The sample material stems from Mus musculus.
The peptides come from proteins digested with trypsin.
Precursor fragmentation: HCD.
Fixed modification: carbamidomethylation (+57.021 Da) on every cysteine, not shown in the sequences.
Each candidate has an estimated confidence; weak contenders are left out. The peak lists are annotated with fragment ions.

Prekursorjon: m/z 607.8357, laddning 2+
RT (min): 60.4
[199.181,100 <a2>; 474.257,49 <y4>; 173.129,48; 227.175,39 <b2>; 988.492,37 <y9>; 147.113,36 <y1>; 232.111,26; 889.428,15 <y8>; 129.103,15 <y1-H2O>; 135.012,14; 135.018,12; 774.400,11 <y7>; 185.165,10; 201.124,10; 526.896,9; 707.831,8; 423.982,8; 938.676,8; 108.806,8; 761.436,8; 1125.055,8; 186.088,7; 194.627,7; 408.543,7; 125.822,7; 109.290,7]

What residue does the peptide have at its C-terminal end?
Lysine, written K.

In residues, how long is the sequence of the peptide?
A total of 11 residues.

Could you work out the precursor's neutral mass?
The expression (m/z − 1.00728) × 2 evaluates to 1213.657 Da.

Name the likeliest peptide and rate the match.
1. ILVDVSNPTEK	0.99

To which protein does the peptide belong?
Metalloreductase STEAP3 (Steap3, Q8CI59), residues 110 to 120.

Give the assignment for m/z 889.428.
Identity of m/z 889.428: y8 - the last 8 residues (DVSNPTEK), charge 1+.

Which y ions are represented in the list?
y1, y4, y7, y8 and y9.